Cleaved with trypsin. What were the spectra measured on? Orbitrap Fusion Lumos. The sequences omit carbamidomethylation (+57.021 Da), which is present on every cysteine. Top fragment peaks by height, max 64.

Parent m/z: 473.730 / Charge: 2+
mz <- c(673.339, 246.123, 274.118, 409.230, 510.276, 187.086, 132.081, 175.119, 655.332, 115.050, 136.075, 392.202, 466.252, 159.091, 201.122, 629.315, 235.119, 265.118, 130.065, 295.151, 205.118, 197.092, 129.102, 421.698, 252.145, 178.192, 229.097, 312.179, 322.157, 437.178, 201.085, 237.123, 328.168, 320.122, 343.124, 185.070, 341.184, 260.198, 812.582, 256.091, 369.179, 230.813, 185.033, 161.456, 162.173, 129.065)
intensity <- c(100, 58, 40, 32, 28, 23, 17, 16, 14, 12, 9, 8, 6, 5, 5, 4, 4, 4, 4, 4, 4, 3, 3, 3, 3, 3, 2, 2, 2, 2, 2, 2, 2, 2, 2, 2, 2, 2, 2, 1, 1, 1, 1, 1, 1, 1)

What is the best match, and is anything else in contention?
SWYTPHR
Confidence: high

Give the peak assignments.
136.075 = imm. Y, 159.091 = imm. W, 175.119 = y1, 235.119 = int(PH), 237.123 = int(YT-CO), 246.123 = a2, 265.118 = int(YT), 274.118 = b2, 295.151 = y2-NH3, 312.179 = y2, 328.168 = y5-H2O^2, 392.202 = y3-NH3, 409.230 = y3, 421.698 = y6-NH3^2, 437.178 = b3, 510.276 = y4, 655.332 = y5-H2O, 673.339 = y5

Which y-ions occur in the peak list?
y1, y2, y3, y4 and y5.